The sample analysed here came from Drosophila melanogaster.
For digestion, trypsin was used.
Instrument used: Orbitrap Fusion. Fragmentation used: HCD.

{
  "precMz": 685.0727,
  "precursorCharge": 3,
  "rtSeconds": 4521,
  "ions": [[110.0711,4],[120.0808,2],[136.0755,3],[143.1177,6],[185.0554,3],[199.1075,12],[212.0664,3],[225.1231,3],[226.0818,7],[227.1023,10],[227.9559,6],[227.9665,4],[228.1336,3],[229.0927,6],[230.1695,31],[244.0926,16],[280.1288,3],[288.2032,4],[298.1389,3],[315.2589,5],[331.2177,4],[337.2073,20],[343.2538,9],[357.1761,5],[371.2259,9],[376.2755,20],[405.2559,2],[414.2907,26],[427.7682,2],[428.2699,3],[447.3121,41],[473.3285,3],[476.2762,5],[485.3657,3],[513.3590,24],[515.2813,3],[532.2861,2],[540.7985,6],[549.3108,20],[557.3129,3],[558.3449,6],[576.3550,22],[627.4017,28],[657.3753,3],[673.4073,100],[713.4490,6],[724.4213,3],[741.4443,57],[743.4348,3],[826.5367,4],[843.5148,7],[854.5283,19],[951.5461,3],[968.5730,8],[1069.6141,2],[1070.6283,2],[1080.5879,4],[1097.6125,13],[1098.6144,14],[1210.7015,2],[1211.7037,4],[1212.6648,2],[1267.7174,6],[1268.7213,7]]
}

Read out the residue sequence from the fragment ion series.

The 3+ precursor ion, m/z 685.0727, has neutral mass 2052.196 Da.

Reading the y ions from the C-terminus, with water plus a proton (19.018) as the start:
y1 376.2755: +357.2577 = K(+229.16)
y2 447.3121: +71.0366 = A
y3 576.3550: +129.0429 = E
y4 673.4073: +97.0523 = P
y6 843.5148: +170.1075 = a gap that fits A + V, or G + L/I (order open)
Last y ion to whole peptide (MH+): 1209.69 = an open gap

b ladder as read from the N-terminus, with a proton (1.007) as the base:
b1 343.2538: +342.2465 = L/I with the terminal +229.16
b2 414.2907: +71.0369 = A
b3 513.3590: +99.0683 = V
b4 627.4017: +114.0427 = N
b5 741.4443: +114.0426 = N
b6 854.5283: +113.0840 = L/I
b7 968.5730: +114.0447 = N
b8 1097.6125: +129.0395 = E
b9 1210.7015: +113.0890 = L/I
b10 1267.7174: +57.0159 = G

The complement of y 673.4073 lies 113.09 from b 1267.7174: L/I

The peptide matched here is [TMT6plex]-IAVNNLNELGIPEAK[TMT6plex]; its mass is calculated as 2052.198 Da. The mass differences alone cannot distinguish L from I.

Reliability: 99%
Identified fragments:
199.1075  int PE-CO
226.0818  int NE-H2O
227.1023  int PE
228.1336  int NL
229.0927  int NN
230.1695  tag ion
244.0926  int NE
280.1288  int PEA-H2O
298.1389  int PEA
315.2589  a1
337.2073  y4++
343.2538  b1
357.1761  int LNE
376.2755  y1
414.2907  b2
447.3121  y2
485.3657  a3
513.3590  b3
558.3449  y3-H2O
576.3550  y3
627.4017  b4
673.4073  y4
713.4490  a5
724.4213  b5-NH3
741.4443  b5
826.5367  a6
843.5148  y6
854.5283  b6
951.5461  b7-NH3
968.5730  b7
1069.6141  a8
1080.5879  b8-NH3
1097.6125  b8
1098.6144  b8 M+1
1210.7015  b9
1267.7174  b10
1268.7213  b10 M+1